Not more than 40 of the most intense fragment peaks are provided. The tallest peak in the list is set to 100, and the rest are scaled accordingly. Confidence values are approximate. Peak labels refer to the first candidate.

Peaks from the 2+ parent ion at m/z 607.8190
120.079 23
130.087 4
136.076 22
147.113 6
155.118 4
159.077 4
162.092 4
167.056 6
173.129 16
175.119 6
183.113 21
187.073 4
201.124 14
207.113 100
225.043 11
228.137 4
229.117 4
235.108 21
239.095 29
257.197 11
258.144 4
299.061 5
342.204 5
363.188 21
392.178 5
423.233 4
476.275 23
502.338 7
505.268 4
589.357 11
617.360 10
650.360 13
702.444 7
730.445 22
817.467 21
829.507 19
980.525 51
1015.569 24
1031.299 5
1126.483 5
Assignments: 147.113 y1, 363.188 y3, 476.275 y4, 589.357 y5, 702.444 y6, 817.467 y7, 980.525 y8, 235.108 b2, 130.087 y1-NH3, 258.144 y2-H2O, 207.113 a2, 173.129 int IS-CO, 183.113 int IS-H2O, 201.124 int IS, 229.117 int DI, 342.204 int DII, 505.268 int YDII, 120.079 immonium F, 136.076 immonium Y
Suggested sequence: SFYDIIISEK
Posterior probability: 0.99
Formula: C57H87N11O18
Calculated mass: 1213.6231 Da
Share of listed intensity explained: 65%
Bonds covered: 7 of 9
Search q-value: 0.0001
Order not shown by the fragments: S1-F2, S8-E9

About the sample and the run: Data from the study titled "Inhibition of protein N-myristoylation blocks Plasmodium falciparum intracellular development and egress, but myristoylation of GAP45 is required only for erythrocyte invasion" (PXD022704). The biological material was derived from Plasmodium falciparum 3D7. Sample details: strain: 3D7; material: schizont-stage parasites (saponin-lysed infected erythrocytes); treatment: vehicle (DMSO); time: 11 hours labelling, 34 to 45 hours post-invasion; medium: RPMI 1640 with Albumax II; extract: YnMyr-labelled proteins, neutravidin enriched. The enzyme used for digestion was trypsin. Mass spectrometer: Q Exactive.